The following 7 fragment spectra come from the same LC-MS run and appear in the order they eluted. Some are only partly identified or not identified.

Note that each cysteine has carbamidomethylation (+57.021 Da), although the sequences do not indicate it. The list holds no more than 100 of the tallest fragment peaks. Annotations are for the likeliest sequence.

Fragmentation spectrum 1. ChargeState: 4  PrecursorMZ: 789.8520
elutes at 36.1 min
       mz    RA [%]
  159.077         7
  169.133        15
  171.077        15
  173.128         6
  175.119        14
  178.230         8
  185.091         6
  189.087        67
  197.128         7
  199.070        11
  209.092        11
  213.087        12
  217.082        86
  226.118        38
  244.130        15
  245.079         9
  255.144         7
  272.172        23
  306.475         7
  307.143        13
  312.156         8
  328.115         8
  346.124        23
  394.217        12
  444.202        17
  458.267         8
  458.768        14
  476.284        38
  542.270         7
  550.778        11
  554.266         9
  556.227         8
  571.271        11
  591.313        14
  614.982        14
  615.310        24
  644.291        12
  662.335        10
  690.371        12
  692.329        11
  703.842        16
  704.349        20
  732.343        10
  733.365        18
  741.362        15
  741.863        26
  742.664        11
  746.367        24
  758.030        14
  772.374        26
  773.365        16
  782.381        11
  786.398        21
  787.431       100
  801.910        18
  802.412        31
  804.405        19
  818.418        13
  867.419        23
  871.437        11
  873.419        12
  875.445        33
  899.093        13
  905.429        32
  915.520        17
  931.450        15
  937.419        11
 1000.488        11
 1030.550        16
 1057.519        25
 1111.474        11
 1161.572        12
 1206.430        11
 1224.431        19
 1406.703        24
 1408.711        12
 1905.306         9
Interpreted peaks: {"y1 +R": 175.119, "y4 +LST": 476.284, "y5 +D": 591.313, "y6 +V": 690.371, "y7 +P": 787.431, "y7 2+": 394.217, "y8 +K": 915.520, "y8 2+": 458.267, "y9 +D": 1030.550, "y10 +M": 1161.572, "y13 +SGT": 1406.703, "y13 2+": 703.842, "y15 2+ +PV": 801.910, "b2 +SE": 217.082, "b3 +E": 346.124, "b2-H2O": 199.070, "b3-H2O": 328.115, "a2": 189.087, "internal VSG-H2O": 226.118, "internal VSG": 244.130, "internal PVD": 312.156, "internal PDSDTK": 644.291, "y13 2+ isotope": 704.349, "y15 2+ isotope": 802.412}
Leading candidate: SEEPDSDTKHSSSS(ph)PVSGTMDKPVDLSTR
How sure: 40%
Lower-ranked matches: SEEPDS(ph)DTKHSSSSPVSGTMDKPVDLSTR, probability 10%; SEEPDSDTKHSS(ph)SSPVSGTMDKPVDLSTR, probability 10%; SEEPDSDTKHSSS(ph)SPVSGTMDKPVDLSTR, probability 10%
Measured neutral mass: 3155.379 Da

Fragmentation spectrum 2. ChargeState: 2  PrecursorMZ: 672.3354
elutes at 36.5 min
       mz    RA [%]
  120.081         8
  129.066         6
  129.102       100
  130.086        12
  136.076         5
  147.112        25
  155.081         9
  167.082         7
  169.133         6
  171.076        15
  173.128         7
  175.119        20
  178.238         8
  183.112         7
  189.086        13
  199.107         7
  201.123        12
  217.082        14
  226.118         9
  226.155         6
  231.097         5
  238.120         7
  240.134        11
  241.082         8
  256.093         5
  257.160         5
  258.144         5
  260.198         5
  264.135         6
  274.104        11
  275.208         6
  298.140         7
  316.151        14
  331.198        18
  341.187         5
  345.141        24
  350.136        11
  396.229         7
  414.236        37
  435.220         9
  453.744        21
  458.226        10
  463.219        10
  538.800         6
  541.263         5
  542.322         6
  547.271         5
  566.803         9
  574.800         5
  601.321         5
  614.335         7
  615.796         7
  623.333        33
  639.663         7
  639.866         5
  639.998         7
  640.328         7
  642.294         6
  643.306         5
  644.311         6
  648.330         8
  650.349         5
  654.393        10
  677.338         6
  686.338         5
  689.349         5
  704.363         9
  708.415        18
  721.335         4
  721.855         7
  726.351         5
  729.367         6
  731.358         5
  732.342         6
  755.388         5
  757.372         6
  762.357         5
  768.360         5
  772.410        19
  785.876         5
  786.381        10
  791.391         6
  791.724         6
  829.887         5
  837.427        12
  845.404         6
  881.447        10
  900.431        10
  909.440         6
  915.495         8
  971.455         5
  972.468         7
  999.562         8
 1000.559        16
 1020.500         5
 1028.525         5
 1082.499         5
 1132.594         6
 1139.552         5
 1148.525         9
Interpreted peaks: {"y1 +K": 147.112, "y3 +PS": 331.198, "y6 +QKT(ph)": 768.360, "y7 +L": 881.447, "y8 +F": 1028.525, "y10 2+ +SD": 615.796, "b2 +IS": 201.123, "b3 +D": 316.151, "b4 +F": 463.219, "b6 +LQ": 704.363, "y1-H2O": 129.102, "y1-NH3": 130.086, "y4-H3PO4": 414.236, "y5-H3PO4": 542.322, "y10-H3PO4": 1132.594, "y10-H3PO4 2+": 566.803, "b2-H2O": 183.112, "b3-H2O": 298.140, "b6-H2O": 686.338, "b8-H3PO4": 915.495, "a2": 173.128, "prec-H3PO4 2+": 623.333, "internal SDF": 350.136, "F immonium": 120.081}
Leading candidate: ISDFLQKT(ph)PSK
How sure: 98%
Modified residues: phosphorylation on T8 | Theoretical neutral mass: 1342.6534 Da | Measured neutral mass: 1342.656 Da

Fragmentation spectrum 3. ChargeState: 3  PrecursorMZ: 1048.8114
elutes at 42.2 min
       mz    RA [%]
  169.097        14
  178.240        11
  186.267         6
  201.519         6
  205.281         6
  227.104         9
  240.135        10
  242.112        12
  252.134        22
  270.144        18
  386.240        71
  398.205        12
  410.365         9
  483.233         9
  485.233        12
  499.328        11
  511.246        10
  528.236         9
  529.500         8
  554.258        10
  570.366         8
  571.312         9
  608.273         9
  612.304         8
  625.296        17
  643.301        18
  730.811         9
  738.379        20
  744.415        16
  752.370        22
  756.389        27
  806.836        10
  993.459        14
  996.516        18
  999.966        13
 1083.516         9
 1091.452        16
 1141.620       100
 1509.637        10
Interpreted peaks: {"y4": 386.240, "y5 +L": 499.328, "y6 +A": 570.366, "y8 +SS": 744.415, "y12": 1141.620, "y12 2+": 571.312, "b3-H3PO4": 242.112, "b6-H3PO4": 511.246, "b11-H3PO4": 1091.452, "internal PA": 169.097, "internal PAA": 240.135, "internal PAT-H2O": 252.134, "internal PAT": 270.144, "internal PATQ": 398.205, "internal PATQS": 485.233}
Leading candidate: SAT(ph)PATDGRAT(ph)PATEESTVPATQSSALPAAK
How sure: 35%
Lower-ranked matches: S(ph)ATPATDGRAT(ph)PATEESTVPATQSSALPAAK, probability 15%; SATPAT(ph)DGRAT(ph)PATEESTVPATQSSALPAAK, probability 5%; SAT(ph)PATDGRATPATEES(ph)TVPATQSSALPAAK, probability 5%
Measured neutral mass: 3143.412 Da

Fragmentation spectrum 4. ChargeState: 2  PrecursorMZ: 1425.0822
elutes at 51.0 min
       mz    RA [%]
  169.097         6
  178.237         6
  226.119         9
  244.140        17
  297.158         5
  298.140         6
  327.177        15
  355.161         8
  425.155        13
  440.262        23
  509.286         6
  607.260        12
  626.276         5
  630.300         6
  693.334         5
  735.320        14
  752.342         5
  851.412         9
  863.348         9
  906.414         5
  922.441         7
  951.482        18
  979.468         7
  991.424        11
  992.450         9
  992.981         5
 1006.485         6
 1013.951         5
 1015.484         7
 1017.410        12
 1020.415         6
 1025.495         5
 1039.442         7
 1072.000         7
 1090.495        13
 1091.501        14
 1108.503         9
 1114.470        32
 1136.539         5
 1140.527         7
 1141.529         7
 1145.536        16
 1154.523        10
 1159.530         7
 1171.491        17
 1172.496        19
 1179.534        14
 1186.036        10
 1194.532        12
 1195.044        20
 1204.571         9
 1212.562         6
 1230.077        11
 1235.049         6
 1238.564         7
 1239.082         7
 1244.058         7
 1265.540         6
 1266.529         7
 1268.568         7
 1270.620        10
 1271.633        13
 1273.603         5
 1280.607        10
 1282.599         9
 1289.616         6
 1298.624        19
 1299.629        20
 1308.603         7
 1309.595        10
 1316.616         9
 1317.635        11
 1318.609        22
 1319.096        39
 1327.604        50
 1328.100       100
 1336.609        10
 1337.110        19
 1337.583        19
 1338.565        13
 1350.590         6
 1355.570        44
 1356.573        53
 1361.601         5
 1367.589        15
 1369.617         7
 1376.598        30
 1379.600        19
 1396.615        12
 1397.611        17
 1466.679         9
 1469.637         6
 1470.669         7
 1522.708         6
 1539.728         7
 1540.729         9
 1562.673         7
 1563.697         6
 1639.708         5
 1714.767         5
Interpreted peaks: {"y7": 863.348, "y9 +PG": 1017.410, "y10 +P": 1114.470, "y11 +G": 1171.491, "y13 +PS": 1355.570, "b3 +S(ph)RT": 425.155, "y13-H2O": 1337.583, "b3-H3PO4": 327.177, "b4-H3PO4": 440.262, "b5-H3PO4": 607.260, "b6-H3PO4": 735.320, "b13-H3PO4": 1396.615, "y11 isotope": 1172.496, "y13 isotope": 1356.573, "b13-H3PO4 isotope": 1397.611}
Leading candidate: S(ph)RTLS(ph)QSSESGTLPSGPPGHTMEVSC
How sure: 75%
Lower-ranked matches: S(ph)RTLSQSSESGT(ph)LPSGPPGHTMEVSC, probability 5%
Measured neutral mass: 2848.150 Da

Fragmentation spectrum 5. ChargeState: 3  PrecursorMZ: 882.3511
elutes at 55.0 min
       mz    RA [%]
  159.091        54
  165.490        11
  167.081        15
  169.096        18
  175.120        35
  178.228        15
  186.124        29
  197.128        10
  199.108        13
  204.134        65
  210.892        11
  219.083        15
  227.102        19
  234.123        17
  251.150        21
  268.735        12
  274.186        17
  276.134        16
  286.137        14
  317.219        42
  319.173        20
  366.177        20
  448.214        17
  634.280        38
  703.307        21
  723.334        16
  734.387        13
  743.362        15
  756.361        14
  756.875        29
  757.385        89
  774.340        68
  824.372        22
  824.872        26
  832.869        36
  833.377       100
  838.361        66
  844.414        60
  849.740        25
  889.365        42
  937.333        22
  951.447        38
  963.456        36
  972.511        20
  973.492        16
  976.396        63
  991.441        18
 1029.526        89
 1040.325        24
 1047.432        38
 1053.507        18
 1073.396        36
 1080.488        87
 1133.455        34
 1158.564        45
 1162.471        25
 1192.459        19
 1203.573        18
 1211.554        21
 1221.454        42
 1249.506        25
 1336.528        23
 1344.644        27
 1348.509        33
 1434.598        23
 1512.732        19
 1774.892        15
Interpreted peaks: {"y1 +R": 175.120, "y3 +GS": 319.173, "y4 +E": 448.214, "y6 +GE": 634.280, "b2 +IH": 251.150, "b3 +D": 366.177, "b6 +LED": 723.334, "b7 +D": 838.361, "b8 +L": 951.447, "b9 +E": 1080.488, "b22 2+": 1192.459, "y7-H3PO4": 703.307, "y8-H3PO4": 774.340, "y9-H3PO4": 889.365, "y10-H3PO4": 976.396, "y11-H3PO4": 1047.432, "y12-H3PO4": 1162.471, "y13-H3PO4": 1249.506, "y14-H3PO4": 1336.528}
Leading candidate: IHDLEDDLEMSSDASDAS(ph)GEEGSR
How sure: 90%
Modified residues: phosphorylation on S18 | Theoretical neutral mass: 2644.0120 Da | Measured neutral mass: 2644.031 Da

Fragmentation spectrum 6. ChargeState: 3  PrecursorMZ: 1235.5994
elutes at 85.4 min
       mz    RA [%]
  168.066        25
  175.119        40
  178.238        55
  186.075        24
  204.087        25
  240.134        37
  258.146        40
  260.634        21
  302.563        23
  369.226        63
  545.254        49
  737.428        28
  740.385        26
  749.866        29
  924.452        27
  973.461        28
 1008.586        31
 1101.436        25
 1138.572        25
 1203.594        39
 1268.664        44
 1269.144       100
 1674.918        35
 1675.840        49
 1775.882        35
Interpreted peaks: {"y1 +R": 175.119, "y3 +PP": 369.226, "y7": 737.428, "y10 +SLA": 1008.586, "y16": 1674.918, "y24 2+": 1268.664, "b5": 545.254, "internal SAV-H2O": 240.134, "internal SAV": 258.146}
Leading candidate: SAEKELSSAVS(ph)PPNLHSDTPTFSYASLAGPTIPPR
How sure: 35%
Lower-ranked matches: SAEKELSS(ph)AVSPPNLHSDTPTFSYASLAGPTIPPR, probability 10%; SAEKELS(ph)SAVSPPNLHSDTPTFSYASLAGPTIPPR, probability 5%
Measured neutral mass: 3703.776 Da

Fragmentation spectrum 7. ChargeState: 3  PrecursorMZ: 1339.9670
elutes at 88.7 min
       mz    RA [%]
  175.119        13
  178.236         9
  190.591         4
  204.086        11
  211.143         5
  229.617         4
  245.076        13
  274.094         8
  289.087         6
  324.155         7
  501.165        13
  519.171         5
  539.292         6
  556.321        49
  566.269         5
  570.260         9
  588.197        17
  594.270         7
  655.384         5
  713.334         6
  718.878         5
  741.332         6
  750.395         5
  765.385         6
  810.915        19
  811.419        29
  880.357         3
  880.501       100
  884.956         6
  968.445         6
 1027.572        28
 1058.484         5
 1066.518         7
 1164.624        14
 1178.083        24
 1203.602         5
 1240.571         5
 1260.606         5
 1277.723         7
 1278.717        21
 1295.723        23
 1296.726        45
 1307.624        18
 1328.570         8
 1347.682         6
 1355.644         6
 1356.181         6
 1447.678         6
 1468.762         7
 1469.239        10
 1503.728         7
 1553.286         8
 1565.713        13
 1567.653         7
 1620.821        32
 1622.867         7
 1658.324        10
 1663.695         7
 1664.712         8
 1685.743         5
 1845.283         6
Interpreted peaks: {"y1 +R": 175.119, "y6": 556.321, "y7 +V": 655.384, "y9 +PQ": 880.501, "y10 +F": 1027.572, "y11 +H": 1164.624, "y15 2+": 718.878, "y17 +PS": 1620.821, "y17 2+": 810.915, "y23 2+": 1178.083, "y31 2+": 1658.324, "b2 +(ac)-MD": 289.087, "b4 +ET": 519.171, "b14": 1663.695, "y6-NH3": 539.292, "b4-H2O": 501.165, "b5-H2O": 588.197, "b14-H3PO4": 1565.713, "internal PL": 211.143, "internal DE": 245.076, "internal PPE": 324.155, "y17 2+ isotope": 811.419, "b14 isotope": 1664.712}
Leading candidate: (ac)-MDETSPLVS(ph)PERAQPPEYTFPSGSGAHFPQVPGGAVR
How sure: 50%
Lower-ranked matches: (ac)-MDETS(ph)PLVSPERAQPPEYTFPSGSGAHFPQVPGGAVR, probability 35%
Measured neutral mass: 4016.879 Da

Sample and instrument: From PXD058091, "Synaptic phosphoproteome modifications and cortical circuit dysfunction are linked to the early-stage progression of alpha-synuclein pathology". The origin of the sample is Mus musculus. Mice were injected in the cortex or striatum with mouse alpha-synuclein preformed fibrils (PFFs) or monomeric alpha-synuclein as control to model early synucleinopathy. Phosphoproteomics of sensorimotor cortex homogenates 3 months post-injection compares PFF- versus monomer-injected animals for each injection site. Cortex homogenized in ammonium bicarbonate with inhibitors, acetone precipitated, reduced/alkylated (iodoethanol), barocycler trypsin digestion, C18 desalting, PolyMAC phosphopeptide enrichment; nanoLC C18 160-min gradient, Orbitrap Fusion Lumos DDA HCD. Experimental condition: strain: C57; material: sensorimotor cortex homogenate; treatment: alpha-synuclein preformed fibrils; time: 3 months post-injection; extract: phosphopeptide enrichment (PolyMAC). Proteins were cut into peptides with trypsin. MS/MS on Orbitrap Fusion Lumos, fragmentation by HCD.